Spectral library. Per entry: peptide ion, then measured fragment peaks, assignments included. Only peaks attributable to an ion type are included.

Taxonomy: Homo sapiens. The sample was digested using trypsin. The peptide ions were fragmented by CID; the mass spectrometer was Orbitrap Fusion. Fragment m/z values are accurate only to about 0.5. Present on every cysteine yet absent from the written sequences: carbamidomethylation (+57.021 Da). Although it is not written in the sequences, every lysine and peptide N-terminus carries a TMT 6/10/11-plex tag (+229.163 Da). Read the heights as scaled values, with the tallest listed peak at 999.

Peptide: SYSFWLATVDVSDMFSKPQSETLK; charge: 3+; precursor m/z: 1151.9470
1031.2 -> 999 (y7)
1032.2 -> 567 (y7 M+1)
877.6 -> 464 (y11²⁺)
1013.1 -> 452 (b6)
1212.2 -> 416 (b17²⁺)
1028.2 -> 315 (y14²⁺)
1084.2 -> 297 (b7)
900.0 -> 267 (b5)
1014.1 -> 263 (b6 M+1)
1266.3 -> 249 (b9-H2O)
1085.6 -> 231 (y15²⁺)
1399.3 -> 222 (b10)
713.9 -> 206 (b4)
1277.8 -> 177 (y19²⁺)
1220.7 -> 176 (y18²⁺)
1185.7 -> 171 (y17²⁺)
901.0 -> 171 (b5 M+1)
1371.4 -> 164 (a10 or y8-NH3)
1700.5 -> 136 (b13)
1388.4 -> 131 (y8)
1267.2 -> 113 (b9-H2O M+1)
1475.5 -> 105 (y9)
590.0 -> 99 (y3)
806.1 -> 91 (y5)
1370.9 -> 90 (y20²⁺)
1540.0 -> 87 (b23²⁺)
Probability correct: 99%